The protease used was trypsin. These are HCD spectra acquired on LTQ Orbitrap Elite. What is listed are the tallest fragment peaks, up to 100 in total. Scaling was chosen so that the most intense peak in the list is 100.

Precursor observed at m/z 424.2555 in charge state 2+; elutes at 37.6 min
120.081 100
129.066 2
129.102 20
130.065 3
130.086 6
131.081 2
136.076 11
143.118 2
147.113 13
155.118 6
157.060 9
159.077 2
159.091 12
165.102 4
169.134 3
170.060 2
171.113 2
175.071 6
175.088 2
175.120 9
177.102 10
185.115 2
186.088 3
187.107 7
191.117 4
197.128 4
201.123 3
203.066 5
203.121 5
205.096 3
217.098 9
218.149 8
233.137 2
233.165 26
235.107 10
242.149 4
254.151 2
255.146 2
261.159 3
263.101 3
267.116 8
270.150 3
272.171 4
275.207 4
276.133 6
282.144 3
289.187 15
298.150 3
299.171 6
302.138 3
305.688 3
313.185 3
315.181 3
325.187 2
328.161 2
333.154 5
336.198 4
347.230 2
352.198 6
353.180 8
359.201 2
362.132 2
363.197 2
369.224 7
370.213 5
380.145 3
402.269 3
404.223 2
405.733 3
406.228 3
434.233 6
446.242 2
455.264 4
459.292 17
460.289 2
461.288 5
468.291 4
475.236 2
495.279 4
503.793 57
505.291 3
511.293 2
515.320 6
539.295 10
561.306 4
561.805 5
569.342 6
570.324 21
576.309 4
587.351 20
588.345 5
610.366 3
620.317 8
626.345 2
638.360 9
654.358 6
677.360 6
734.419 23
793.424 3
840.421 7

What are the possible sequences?
* IFQGIAAK (prob. 0.99)

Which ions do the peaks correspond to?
[(147.11, "y1"), (218.15, "y2"), (289.19, "y3"), (402.27, "y4"), (459.29, "y5"), (587.35, "y6"), (734.42, "y7"), (261.16, "b2"), (446.24, "b4"), (129.10, "y1-18"), (130.09, "y1-17"), (201.12, "y2-17"), (570.32, "y6-17"), (359.20, "y7-17(2+)"), (233.17, "a2"), (242.15, "internal GIA"), (299.17, "internal QGI"), (313.19, "internal GIAA"), (333.15, "internal FQG"), (120.08, "Imm-F")]